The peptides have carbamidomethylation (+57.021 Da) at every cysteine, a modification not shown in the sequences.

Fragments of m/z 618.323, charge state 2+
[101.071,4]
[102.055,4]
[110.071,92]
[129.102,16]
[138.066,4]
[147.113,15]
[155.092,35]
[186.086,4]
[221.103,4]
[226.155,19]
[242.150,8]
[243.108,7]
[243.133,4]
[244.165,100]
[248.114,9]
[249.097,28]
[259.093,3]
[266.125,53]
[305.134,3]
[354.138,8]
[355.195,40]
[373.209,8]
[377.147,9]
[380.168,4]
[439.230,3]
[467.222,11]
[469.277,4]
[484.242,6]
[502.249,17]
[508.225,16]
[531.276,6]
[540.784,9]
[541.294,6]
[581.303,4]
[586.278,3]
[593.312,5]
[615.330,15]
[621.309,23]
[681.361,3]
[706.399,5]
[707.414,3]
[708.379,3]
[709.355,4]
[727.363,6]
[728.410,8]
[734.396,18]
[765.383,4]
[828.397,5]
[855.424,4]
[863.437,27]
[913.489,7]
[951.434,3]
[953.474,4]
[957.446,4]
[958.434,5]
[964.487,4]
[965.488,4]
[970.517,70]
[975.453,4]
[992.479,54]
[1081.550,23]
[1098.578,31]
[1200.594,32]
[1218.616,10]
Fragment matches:
- y1, 147.113
- y2, 244.165
- y3, 373.209
- y4, 502.249
- y5, 615.330
- y6, 728.410
- y8, 913.489
- y9, 970.517
- y10, 1098.578
- b2, 266.125
- b4, 380.168
- b5, 508.225
- b6, 621.309
- b7, 734.396
- b8, 863.437
- b9, 992.479
- y1-H2O, 129.102
- y2-H2O, 226.155
- y3-H2O, 355.195
- y4-H2O, 484.242
- y10-NH3, 1081.550
- y10-H2O++, 540.784
- b2-H2O, 248.114
- b2-NH3, 249.097
- b3-H2O, 305.134
- b9-NH3, 975.453
- a6, 593.312
- a7, 706.399
- a9, 964.487
- QG internal, 186.086
- QL internal, 242.150
- QGG internal, 243.108
- LE internal, 243.133
- EE internal, 259.093
- Q immonium, 101.071
- E immonium, 102.055
- H immonium, 110.071
- a9 M+1, 965.488
Suggested sequence: HQGGQLLEEPK
Conf.: 99%
Next best: none close
Modifications: none | Molecular formula: C53H86N16O18 | Share of listed intensity explained: 80% | Bond coverage: 10 of 10 | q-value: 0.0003 | Precursor neutral mass: 1234.631 Da

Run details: Digestion enzyme: trypsin. For these measurements the instrument was Orbitrap Fusion Lumos.